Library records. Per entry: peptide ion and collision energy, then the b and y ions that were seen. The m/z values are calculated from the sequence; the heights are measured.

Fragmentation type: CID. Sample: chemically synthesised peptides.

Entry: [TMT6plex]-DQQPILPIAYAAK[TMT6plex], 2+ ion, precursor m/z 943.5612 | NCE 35
345.1971 70 (b1)
376.2757 21 (y1)
447.3128 17 (y2)
473.2557 22 (b2)
518.3500 16 (y3)
601.3143 40 (b3)
681.4133 20 (y4)
698.3671 11 (b4)
707.4370 1 (y11^2)
752.4504 26 (y5)
771.4663 1 (y12^2)
811.4511 38 (b5)
865.5345 10 (y6)
924.5352 57 (b6)
962.5872 100 (y7)
1021.5880 3 (b7)
1075.6713 36 (y8)
1134.6720 13 (b8)
1188.7554 7 (y9)
1205.7091 12 (b9)
1285.8081 72 (y10)
1368.7725 11 (b10)
1413.8667 10 (y11)
1439.8096 10 (b11)
1510.8467 10 (b12)
1541.9253 65 (y12)

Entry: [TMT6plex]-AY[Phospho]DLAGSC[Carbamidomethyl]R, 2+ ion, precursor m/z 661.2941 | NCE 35
301.2073 23 (b1)
335.1496 17 (y2)
422.1816 29 (y3)
479.2031 84 (y4)
544.2370 46 (b2)
550.2402 40 (y5)
663.3243 3 (y6)
772.3480 60 (b4)
778.3512 8 (y7)
843.3851 100 (b5)
900.4066 46 (b6)
987.4386 9 (b7)
1021.3809 12 (y8)
1147.4692 19 (b8)

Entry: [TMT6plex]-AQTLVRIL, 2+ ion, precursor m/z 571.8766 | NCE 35
245.1860 2 (y2)
301.2073 6 (b1)
401.2871 4 (y3)
429.2659 6 (b2)
449.7872 100 (b6^2)
500.3555 3 (y4)
506.3293 20 (b7^2)
530.3136 10 (b3)
613.4396 3 (y5)
643.3976 28 (b4)
714.4872 8 (y6)
742.4661 16 (b5)
842.5458 15 (y7)

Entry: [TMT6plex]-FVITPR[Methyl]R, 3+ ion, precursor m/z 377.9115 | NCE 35
175.1190 37 (y1)
221.6479 24 (y3^2)
272.1717 9 (y4^2)
328.7137 4 (y5^2)
345.2357 13 (y2)
442.2885 60 (y3)
476.3070 100 (b2)
479.3078 55 (b6^2)
543.3362 13 (y4)
589.3911 78 (b3)
656.4202 2 (y5)
690.4388 21 (b4)

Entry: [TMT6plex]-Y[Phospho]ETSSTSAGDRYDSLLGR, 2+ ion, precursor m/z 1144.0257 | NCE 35
345.2245 1 (y3)
458.3085 5 (y4)
473.1999 11 (b1)
545.3406 100 (y5)
576.2938 3 (y10^2)
602.2424 11 (b2)
655.3284 4 (y12^2)
660.3675 8 (y6)
703.2902 4 (b3)
732.8139 3 (b11^2)
749.3682 7 (y14^2)
790.3221 6 (b4)
814.3456 5 (b12^2)
823.4308 21 (y7)
843.4081 4 (y16^2)
871.8591 8 (b13^2)
877.3542 4 (b5)
907.9294 7 (y17^2)
978.4019 9 (b6)
979.5320 84 (y8)
1028.4591 12 (b16^2)
1056.9698 14 (b17^2)
1065.4340 48 (b7)
1136.4711 1 (b8)
1151.5803 4 (y10)
1193.4924 6 (b9)
1222.6174 11 (y11)
1308.5194 83 (b10)
1309.6495 44 (y12)
1410.6971 7 (y13)
1464.6205 7 (b11)
1497.7292 7 (y14)
1584.7612 6 (y15)
1627.6838 8 (b12)
1685.8090 5 (y16)
1742.7108 67 (b13)
1814.8516 3 (y17)
1829.7428 2 (b14)
1942.8269 4 (b15)

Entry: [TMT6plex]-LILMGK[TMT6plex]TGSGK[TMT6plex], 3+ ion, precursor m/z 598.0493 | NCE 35
188.6415 2 (y1^2)
343.2543 35 (b1)
376.2757 6 (y1)
433.2972 8 (y2)
456.3383 30 (b2)
518.3318 7 (y6^2)
520.3292 11 (y3)
546.8425 33 (y7^2)
557.8748 29 (b6^2)
569.4224 26 (b3)
577.3507 28 (y4)
608.3986 9 (b7^2)
612.3627 27 (y8^2)
636.9093 10 (b8^2)
668.9048 82 (y9^2)
678.3984 22 (y5)
680.4254 5 (b9^2)
700.4629 15 (b4)
708.9361 4 (b10^2)
725.4468 100 (y10^2)
757.4844 4 (b5)
1092.6777 4 (y7)
1223.7183 2 (y8)

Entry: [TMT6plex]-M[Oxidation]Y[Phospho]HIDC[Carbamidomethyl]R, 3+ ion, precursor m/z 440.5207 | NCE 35
175.1190 3 (y1)
282.1339 2 (y4^2)
335.1496 100 (y2)
350.6634 3 (y5^2)
377.2056 2 (b1)
379.1507 35 (b3^2)
450.1765 23 (y3)
472.1782 2 (y6^2)
493.2062 82 (b5^2)
563.2606 27 (y4)
573.2216 5 (b6^2)
620.2353 2 (b2)
757.2942 8 (b3)